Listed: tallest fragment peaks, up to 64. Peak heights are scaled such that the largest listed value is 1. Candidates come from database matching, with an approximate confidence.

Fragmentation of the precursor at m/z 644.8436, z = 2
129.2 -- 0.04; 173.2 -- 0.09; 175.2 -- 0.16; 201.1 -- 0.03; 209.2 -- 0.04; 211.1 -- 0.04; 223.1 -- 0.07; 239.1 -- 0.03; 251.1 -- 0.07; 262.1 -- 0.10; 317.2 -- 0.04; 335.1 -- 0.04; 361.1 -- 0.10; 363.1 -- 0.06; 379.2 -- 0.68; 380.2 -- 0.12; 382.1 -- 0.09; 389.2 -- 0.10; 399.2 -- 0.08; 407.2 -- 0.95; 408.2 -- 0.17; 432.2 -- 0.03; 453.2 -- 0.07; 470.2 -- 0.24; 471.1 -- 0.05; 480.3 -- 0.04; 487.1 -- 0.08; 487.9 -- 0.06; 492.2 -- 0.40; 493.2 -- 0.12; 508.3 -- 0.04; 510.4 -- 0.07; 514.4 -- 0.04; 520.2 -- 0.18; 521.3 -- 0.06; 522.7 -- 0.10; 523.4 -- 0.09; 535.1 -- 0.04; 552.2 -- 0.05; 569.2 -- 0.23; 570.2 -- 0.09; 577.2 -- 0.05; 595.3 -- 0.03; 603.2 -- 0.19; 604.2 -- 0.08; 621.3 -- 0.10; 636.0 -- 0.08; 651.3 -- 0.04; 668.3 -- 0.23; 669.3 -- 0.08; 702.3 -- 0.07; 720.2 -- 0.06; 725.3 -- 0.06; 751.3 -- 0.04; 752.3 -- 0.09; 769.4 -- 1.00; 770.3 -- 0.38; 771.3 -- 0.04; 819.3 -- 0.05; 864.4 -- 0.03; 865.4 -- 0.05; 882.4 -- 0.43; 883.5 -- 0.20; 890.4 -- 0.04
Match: (-17.03)-QGTHITVVAHSR
Chance of being right: 0.99
Mods: cyclisation to pyroglutamate on the N-terminus
Calculated mass: 1287.6684 Da
Intensity explained: 80%
Taxon: Mus musculus
Stretches of unproven order: Q1-T3
Fragment ions:
129.2 -- 0.04 <unassigned>; 173.2 -- 0.09 <unassigned>; 175.2 -- 0.16 <y1>; 201.1 -- 0.03 <unassigned>; 209.2 -- 0.04 <unassigned>; 211.1 -- 0.04 <unassigned>; 223.1 -- 0.07 <unassigned>; 239.1 -- 0.03 <unassigned>; 251.1 -- 0.07 <unassigned>; 262.1 -- 0.10 <y2>; 317.2 -- 0.04 <unassigned>; 335.1 -- 0.04 <unassigned>; 361.1 -- 0.10 <unassigned>; 363.1 -- 0.06 <unassigned>; 379.2 -- 0.68 <a4>; 380.2 -- 0.12 <unassigned>; 382.1 -- 0.09 <y3-NH3>; 389.2 -- 0.10 <b4-H2O>; 399.2 -- 0.08 <y3>; 407.2 -- 0.95 <b4>; 408.2 -- 0.17 <b4 isotope>; 432.2 -- 0.03 <unassigned>; 453.2 -- 0.07 <y4-NH3>; 470.2 -- 0.24 <y4>; 471.1 -- 0.05 <y4 isotope>; 480.3 -- 0.04 <unassigned>; 487.1 -- 0.08 <unassigned>; 487.9 -- 0.06 <unassigned>; 492.2 -- 0.40 <a5>; 493.2 -- 0.12 <unassigned>; 508.3 -- 0.04 <unassigned>; 510.4 -- 0.07 <y9^2+>; 514.4 -- 0.04 <unassigned>; 520.2 -- 0.18 <b5>; 521.3 -- 0.06 <b5 isotope>; 522.7 -- 0.10 <unassigned>; 523.4 -- 0.09 <unassigned>; 535.1 -- 0.04 <unassigned>; 552.2 -- 0.05 <unassigned>; 569.2 -- 0.23 <y5>; 570.2 -- 0.09 <y5 isotope>; 577.2 -- 0.05 <unassigned>; 595.3 -- 0.03 <unassigned>; 603.2 -- 0.19 <b6-H2O>; 604.2 -- 0.08 <unassigned>; 621.3 -- 0.10 <b6>; 636.0 -- 0.08 <parent-H2O^2+>; 651.3 -- 0.04 <y6-NH3>; 668.3 -- 0.23 <y6>; 669.3 -- 0.08 <y6 isotope>; 702.3 -- 0.07 <b7-H2O>; 720.2 -- 0.06 <b7>; 725.3 -- 0.06 <unassigned>; 751.3 -- 0.04 <y7-H2O>; 752.3 -- 0.09 <y7-NH3>; 769.4 -- 1.00 <y7>; 770.3 -- 0.38 <y7 isotope>; 771.3 -- 0.04 <unassigned>; 819.3 -- 0.05 <b8>; 864.4 -- 0.03 <y8-H2O>; 865.4 -- 0.05 <y8-NH3>; 882.4 -- 0.43 <y8>; 883.5 -- 0.20 <y8 isotope>; 890.4 -- 0.04 <b9>

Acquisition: Sample species: Mus musculus. Spectrometer: Orbitrap Fusion Lumos. Fragment m/z values are accurate only to about 0.5.